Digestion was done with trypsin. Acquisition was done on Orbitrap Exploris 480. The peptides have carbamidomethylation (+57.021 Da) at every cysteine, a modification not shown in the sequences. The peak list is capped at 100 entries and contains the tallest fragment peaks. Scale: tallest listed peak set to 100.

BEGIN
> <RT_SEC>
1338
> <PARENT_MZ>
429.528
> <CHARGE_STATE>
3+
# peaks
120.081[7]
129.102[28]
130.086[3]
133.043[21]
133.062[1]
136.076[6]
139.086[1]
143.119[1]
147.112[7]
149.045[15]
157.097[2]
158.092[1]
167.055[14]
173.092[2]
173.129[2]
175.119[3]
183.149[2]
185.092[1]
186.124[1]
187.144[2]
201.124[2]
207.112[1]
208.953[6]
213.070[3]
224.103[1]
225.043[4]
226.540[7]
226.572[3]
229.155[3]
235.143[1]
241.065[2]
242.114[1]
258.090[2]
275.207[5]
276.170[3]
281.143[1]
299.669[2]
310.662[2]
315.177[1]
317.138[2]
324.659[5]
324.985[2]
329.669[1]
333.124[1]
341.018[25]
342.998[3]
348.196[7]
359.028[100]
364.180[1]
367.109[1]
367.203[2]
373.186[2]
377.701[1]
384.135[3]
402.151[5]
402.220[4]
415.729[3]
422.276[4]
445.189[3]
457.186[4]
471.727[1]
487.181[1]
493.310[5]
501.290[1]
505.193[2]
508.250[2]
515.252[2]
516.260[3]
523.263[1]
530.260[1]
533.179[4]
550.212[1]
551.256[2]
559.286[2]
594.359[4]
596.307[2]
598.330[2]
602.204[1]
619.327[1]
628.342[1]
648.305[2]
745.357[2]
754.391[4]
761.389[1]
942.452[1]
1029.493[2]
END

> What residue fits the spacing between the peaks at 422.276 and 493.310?
Between the peaks lies a gap of 71.034, matching alanine (A), for which the residue mass is 71.037.

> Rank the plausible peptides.
CPSGMCTAFKK (almost certain)

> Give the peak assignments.
y1-H2O 129.102
a1 133.043
immonium F 120.081
y1 147.112
y4 493.310
y2 275.207
b4 402.151
y3 422.276
b5 533.179
y5 594.359
y6 754.391
y1-NH3 130.086
b4-H2O 384.135
y9++ 515.252
y9 1029.493
b2 258.090
y8++ 471.727
y6++ 377.701
int PSG 242.114
y8 942.452
int CTA 333.124
int PSG-H2O 224.103

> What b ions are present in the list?
b2, b4 and b5.

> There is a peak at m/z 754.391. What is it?
The peak at m/z 754.391 is y6: the last 6 residues (CTAFKK), charge 1+.

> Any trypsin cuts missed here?
n = 1; after K10.

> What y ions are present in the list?
y1, y2, y3, y4, y5, y6, y8 and y9.